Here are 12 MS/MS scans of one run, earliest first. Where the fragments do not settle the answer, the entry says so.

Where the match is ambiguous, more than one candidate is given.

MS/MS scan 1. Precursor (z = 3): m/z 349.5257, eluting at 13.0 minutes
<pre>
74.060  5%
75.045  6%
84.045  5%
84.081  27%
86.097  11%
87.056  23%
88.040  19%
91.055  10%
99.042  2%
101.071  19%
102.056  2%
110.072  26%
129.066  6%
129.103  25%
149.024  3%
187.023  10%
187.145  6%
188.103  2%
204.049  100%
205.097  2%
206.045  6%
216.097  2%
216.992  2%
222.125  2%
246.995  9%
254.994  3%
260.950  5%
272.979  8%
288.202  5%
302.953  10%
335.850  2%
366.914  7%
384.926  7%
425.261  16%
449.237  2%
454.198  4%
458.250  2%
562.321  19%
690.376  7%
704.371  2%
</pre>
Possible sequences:
  NNKQHHRL - 90%
Elemental formula: C43H71N19O12 | Theoretical neutral mass: 1045.5530 Da | Mass error: +2.2 ppm | Protein's organism: Homo sapiens | Stretches of unproven order: N1-K3, R7-L8
Peak annotations:
m/z 288.20: y2
m/z 425.26: y3
m/z 562.32: y4
m/z 690.38: y5
m/z 458.25: y7-NH3 2+
m/z 449.24: b7-H2O 2+
m/z 87.06: a1
m/z 84.05: immonium Q-NH3
m/z 84.08: immonium K-NH3
m/z 86.10: immonium L/I
m/z 101.07: immonium Q
m/z 110.07: immonium H

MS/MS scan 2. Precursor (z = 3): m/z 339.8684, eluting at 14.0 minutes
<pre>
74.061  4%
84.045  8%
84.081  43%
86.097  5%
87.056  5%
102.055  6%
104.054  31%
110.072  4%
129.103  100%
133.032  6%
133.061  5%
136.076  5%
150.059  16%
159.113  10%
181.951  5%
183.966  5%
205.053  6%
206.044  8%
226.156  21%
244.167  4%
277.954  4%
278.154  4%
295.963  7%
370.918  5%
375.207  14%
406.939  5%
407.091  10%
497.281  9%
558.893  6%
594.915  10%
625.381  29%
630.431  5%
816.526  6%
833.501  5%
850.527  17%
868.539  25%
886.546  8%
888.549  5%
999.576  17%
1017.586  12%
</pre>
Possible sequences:
  ETRKKPKM - 95%
Elemental formula: C43H80N14O12S | Theoretical neutral mass: 1016.5801 Da | Mass error: +3.2 ppm | Protein's organism: Homo sapiens | Stretches of unproven order: T2-K5
Peak annotations:
m/z 150.06: y1
m/z 278.15: y2
m/z 375.21: y3
m/z 888.55: y7
m/z 868.54: b7
m/z 497.28: b4-H2O
m/z 625.38: b5-H2O
m/z 850.53: b7-H2O
m/z 102.06: a1
m/z 1017.59: precursor
m/z 74.06: immonium T
m/z 84.05: immonium E-H2O
m/z 84.08: immonium K-NH3
m/z 104.05: immonium M

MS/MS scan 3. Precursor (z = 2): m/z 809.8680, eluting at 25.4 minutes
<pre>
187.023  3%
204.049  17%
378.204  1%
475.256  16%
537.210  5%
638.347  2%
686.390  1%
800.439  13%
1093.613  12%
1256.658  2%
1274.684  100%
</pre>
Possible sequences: unidentified

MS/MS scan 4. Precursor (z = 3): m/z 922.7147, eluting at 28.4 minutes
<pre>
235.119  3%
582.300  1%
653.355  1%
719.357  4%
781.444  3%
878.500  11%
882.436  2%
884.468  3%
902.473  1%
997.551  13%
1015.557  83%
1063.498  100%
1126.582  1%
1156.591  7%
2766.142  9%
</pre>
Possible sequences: unassigned

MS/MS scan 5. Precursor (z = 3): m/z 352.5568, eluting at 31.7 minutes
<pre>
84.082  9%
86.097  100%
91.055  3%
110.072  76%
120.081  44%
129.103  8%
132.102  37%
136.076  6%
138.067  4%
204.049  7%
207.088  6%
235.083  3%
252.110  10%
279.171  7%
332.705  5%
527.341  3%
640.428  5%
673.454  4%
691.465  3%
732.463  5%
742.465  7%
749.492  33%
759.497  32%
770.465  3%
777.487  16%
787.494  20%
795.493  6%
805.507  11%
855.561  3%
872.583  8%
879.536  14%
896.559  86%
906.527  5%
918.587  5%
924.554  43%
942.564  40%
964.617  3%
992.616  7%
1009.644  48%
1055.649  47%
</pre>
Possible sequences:
  HNKRKIFL - 90%
Elemental formula: C49H82N16O10 | Theoretical neutral mass: 1054.6400 Da | Mass error: +8.1 ppm | Protein's organism: Homo sapiens | Stretches of unproven order: K3-K5
Peak annotations:
m/z 132.10: y1
m/z 279.17: y2
m/z 918.59: y7
m/z 252.11: b2
m/z 332.71: b5 2+
m/z 777.49: b6
m/z 924.55: b7
m/z 235.08: b2-NH3
m/z 749.49: a6
m/z 896.56: a7
m/z 1055.65: precursor
m/z 527.34: int. NKRK
m/z 84.08: immonium K-NH3
m/z 86.10: immonium L/I
m/z 110.07: immonium H
m/z 120.08: immonium F

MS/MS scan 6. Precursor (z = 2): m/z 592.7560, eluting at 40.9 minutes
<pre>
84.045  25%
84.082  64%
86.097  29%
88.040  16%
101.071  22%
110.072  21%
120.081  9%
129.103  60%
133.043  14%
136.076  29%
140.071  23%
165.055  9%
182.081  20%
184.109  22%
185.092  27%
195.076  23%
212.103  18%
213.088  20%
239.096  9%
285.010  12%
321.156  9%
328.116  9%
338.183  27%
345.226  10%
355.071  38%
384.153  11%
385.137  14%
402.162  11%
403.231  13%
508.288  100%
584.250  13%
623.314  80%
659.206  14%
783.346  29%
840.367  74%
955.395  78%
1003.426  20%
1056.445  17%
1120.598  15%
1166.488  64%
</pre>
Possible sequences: not identified

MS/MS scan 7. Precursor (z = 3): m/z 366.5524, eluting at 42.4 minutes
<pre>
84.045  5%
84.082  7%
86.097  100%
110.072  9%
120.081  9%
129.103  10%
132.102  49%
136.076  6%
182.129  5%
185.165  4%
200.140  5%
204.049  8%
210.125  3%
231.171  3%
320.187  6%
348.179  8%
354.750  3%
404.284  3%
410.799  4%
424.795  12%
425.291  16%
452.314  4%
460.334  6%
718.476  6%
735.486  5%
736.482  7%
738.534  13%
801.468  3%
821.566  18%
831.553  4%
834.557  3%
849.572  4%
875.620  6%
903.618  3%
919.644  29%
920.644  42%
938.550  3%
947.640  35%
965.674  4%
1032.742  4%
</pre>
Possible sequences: not identified

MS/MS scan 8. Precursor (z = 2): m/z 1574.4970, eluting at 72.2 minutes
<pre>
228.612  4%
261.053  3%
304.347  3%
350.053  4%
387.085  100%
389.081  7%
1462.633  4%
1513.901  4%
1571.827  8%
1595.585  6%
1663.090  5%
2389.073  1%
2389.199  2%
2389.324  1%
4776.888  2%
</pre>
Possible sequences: no reliable match

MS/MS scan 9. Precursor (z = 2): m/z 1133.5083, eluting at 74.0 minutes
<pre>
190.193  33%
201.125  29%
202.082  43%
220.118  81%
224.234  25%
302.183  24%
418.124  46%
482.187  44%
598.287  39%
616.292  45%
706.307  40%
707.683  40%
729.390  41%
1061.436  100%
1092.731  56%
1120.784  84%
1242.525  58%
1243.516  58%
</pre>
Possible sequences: unknown

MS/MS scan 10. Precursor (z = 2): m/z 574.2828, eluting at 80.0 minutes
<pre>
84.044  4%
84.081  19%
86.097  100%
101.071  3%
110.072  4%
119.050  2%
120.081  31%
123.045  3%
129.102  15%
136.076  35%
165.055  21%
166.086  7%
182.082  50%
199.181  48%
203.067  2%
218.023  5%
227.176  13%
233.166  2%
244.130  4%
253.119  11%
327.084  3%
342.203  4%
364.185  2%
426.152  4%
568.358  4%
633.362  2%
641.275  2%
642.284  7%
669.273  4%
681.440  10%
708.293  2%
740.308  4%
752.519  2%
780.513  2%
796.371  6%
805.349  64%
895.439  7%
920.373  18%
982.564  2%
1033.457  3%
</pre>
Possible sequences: not identified

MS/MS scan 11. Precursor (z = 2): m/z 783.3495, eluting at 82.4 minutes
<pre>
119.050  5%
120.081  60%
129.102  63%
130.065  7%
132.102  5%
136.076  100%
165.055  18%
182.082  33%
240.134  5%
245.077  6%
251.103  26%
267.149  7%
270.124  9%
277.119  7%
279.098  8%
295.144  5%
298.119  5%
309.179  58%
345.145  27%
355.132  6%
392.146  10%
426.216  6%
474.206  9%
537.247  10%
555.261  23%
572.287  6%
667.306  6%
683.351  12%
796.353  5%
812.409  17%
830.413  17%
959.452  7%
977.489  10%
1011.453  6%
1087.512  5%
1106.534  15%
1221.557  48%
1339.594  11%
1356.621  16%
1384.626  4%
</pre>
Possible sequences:
  (pyro)-QWKEKFFEDYY - 90%
Elemental formula: C78H96N14O21 | Theoretical neutral mass: 1564.6874 Da | Mass error: -1.9 ppm | Protein's organism: Homo sapiens | Stretches of unproven order: Q1-W2
Peak annotations:
m/z 182.08: y1
m/z 345.15: y2
m/z 1011.45: y7
m/z 298.12: b2
m/z 426.22: b3
m/z 555.26: b4
m/z 683.35: b5
m/z 830.41: b6
m/z 977.49: b7
m/z 1106.53: b8
m/z 1221.56: b9
m/z 1384.63: b10
m/z 537.25: b4-H2O
m/z 812.41: b6-H2O
m/z 270.12: a2
m/z 1356.62: a10
m/z 245.08: int. ED
m/z 251.10: int. DY-CO
m/z 267.15: int. FF-CO
m/z 277.12: int. FE
m/z 279.10: int. DY
m/z 295.14: int. FF
m/z 392.15: int. FED
m/z 120.08: immonium F
m/z 136.08: immonium Y

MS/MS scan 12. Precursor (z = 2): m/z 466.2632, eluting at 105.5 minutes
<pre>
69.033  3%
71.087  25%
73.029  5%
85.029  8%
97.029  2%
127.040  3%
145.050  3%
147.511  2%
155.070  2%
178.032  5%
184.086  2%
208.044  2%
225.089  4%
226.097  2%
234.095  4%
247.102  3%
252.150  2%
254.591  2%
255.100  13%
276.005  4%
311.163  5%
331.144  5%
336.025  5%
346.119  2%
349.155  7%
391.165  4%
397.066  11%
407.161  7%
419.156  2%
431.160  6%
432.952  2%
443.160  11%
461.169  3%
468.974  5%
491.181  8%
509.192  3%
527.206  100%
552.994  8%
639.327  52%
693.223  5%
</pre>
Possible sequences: unidentified

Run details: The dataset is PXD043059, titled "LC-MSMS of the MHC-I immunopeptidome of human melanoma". Species sampled: Homo sapiens. Experimental condition: extract: MHC class I immunoprecipitated peptides. These are peptides measured without any protease digest. Spectra from orbitrap.